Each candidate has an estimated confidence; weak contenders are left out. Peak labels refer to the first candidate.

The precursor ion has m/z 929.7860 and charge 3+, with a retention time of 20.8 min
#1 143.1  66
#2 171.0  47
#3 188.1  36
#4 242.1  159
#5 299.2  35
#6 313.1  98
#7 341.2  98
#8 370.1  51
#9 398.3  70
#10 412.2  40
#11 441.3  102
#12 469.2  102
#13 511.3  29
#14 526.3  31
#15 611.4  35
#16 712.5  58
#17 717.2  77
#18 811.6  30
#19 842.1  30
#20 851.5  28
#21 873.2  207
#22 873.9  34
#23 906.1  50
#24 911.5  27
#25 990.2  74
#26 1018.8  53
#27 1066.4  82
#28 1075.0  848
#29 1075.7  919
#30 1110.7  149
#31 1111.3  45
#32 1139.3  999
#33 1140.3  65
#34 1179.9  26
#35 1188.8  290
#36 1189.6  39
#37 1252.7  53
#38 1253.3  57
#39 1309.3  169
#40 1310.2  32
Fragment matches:
811.6 y9
712.5 y16²⁺
842.1 y19²⁺ +SGD
906.1 y21²⁺ +GA
990.2 y23²⁺ +PA
1018.8 y24²⁺ +G
1075.0 y25²⁺ +P[+15.9949]
717.2 y25³⁺
1110.7 y26²⁺ +A
1139.3 y27²⁺ +G
1188.8 y28²⁺ +V
1252.7 y30²⁺ +GA
1309.3 y31²⁺ +P[+15.9949]
873.2 y31³⁺
171.0 b2 +GI
341.2 b4 +P[+15.9949]G
412.2 b5 +A
511.3 b6 +V
398.3 y4-H2O
469.2 y16-H2O³⁺
143.1 a2
313.1 a4
611.4 a8
Candidate peptides:
1. GIP[+15.9949]GAVGAP[+15.9949]GPAGASGDRGEAGAAGPSGPAGP[+15.9949]R [less likely]
2. GIP[+15.9949]GAVGAP[+15.9949]GPAGASGDRGEAGAAGPSGP[+15.9949]AGPR [less likely]
3. GIP[+15.9949]GAVGAP[+15.9949]GPAGASGDRGEAGAAGP[+15.9949]SGPAGPR [less likely]
Too few site-determining ions to place the modification firmly.

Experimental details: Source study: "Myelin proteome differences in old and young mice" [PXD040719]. organism=Mus musculus. The sample: strain: C57BL/6J; material: sciatic nerve myelin fraction (pooled nerves); extract: myelin isolated by sucrose gradient ultracentrifugation. Digestion: trypsin. The spectra come from Orbitrap Fusion Lumos, and fragmentation was by HCD. The fragment scans are low resolution (about ±0.5 m/z).